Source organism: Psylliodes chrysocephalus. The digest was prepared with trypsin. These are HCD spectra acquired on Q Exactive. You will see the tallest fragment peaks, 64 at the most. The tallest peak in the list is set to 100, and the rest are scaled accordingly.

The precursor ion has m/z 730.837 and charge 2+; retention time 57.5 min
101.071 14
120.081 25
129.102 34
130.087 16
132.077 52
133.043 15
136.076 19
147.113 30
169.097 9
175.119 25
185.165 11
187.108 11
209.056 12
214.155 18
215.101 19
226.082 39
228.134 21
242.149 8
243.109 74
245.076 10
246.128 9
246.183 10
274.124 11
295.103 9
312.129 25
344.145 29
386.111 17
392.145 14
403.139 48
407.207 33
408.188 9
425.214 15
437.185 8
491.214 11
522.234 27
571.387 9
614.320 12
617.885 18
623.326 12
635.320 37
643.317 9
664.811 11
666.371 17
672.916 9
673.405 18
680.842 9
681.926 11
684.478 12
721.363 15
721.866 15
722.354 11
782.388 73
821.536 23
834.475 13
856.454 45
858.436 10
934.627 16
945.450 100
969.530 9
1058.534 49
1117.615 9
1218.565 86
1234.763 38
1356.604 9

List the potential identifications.
NQC[Carbamidomethyl]LYFLDMTR
P(correct): 0.99

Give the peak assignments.
101.071 -> immonium Q, 120.081 -> immonium F, 133.043 -> immonium C(cam), 136.076 -> immonium Y, 175.119 -> y1, 226.082 -> b2-NH3, 243.109 -> b2, 246.128 -> int. C[Carbamidomethyl]L-CO, 274.124 -> int. C[Carbamidomethyl]L, 386.111 -> b3-NH3, 403.139 -> b3, 407.207 -> y3, 437.185 -> int. C[Carbamidomethyl]LY, 522.234 -> y4, 635.320 -> y5, 664.811 -> y10-H2O++, 782.388 -> y6, 945.450 -> y7, 1058.534 -> y8, 1218.565 -> y9

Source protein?
Regucalcin (PSYICH_LOCUS8466, A0A9P0CXQ7), residues 24 to 34.

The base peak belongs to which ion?
Ion: y7. m/z: 945.450. Corresponds to the last 7 residues (YFLDMTR), charge 1+.